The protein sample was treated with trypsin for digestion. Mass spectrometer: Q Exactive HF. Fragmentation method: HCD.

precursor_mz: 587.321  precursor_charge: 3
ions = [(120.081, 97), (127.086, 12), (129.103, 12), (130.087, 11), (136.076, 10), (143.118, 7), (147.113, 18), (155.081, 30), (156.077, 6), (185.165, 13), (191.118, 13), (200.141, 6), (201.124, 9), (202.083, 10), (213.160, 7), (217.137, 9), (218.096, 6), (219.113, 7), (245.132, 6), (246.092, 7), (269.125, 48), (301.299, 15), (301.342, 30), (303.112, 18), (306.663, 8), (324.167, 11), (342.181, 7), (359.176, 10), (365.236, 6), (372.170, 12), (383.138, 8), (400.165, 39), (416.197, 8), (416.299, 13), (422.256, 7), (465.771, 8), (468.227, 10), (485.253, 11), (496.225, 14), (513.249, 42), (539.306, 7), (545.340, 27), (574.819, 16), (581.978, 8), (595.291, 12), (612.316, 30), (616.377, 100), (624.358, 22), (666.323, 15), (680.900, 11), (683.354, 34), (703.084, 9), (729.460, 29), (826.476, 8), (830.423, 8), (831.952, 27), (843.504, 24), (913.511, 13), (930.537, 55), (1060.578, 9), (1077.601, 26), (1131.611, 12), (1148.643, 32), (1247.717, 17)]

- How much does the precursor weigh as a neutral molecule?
  1758.941 Da, found by subtracting 1.00728 from the m/z and multiplying the difference by 3.

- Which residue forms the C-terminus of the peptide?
  Lysine (K).

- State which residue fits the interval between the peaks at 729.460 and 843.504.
  The residue matching the gap of 114.044 is asparagine (N), residue mass 114.043.

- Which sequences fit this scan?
  #1 PGNMIVAFSNLAERIK - very high, 99%

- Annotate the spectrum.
  y1+ 147.11
y3+ 416.30
y4+ 545.34
y5+ 616.38
y6+ 729.46
y6++ 365.24
y7+ 843.50
y7++ 422.26
y8+ 930.54
y8++ 465.77
y9+ 1077.60
y9++ 539.31
y10+ 1148.64
y10++ 574.82
y11+ 1247.72
y11++ 624.36
y12++ 680.90
y15++ 831.95
b2+ 155.08
b3+ 269.13
b4+ 400.17
b5+ 513.25
b6+ 612.32
b7+ 683.35
b8+ 830.42
y1-H2O+ 129.10
y1-NH3+ 130.09
y3-NH3++ 200.14
y7-NH3+ 826.48
y8-NH3+ 913.51
y9-NH3+ 1060.58
y10-NH3+ 1131.61
b4-NH3+ 383.14
b5-NH3+ 496.23
b6-NH3+ 595.29
b7-NH3+ 666.32
a2+ 127.09
a4+ 372.17
a5+ 485.25
int. IV-CO 185.17
int. AF-CO 191.12
int. SN 202.08
int. IV 213.16
int. MI-CO 217.14
int. NM-CO 218.10
int. AF 219.11
int. MI 245.13
int. NM 246.09
int. GNM 303.11
int. NMI 359.18
int. GNMI 416.20
immonium F 120.08

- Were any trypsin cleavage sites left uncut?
  Missed after R14; count 1.

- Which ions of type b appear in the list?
  b2, b3, b4, b5, b6, b7 and b8.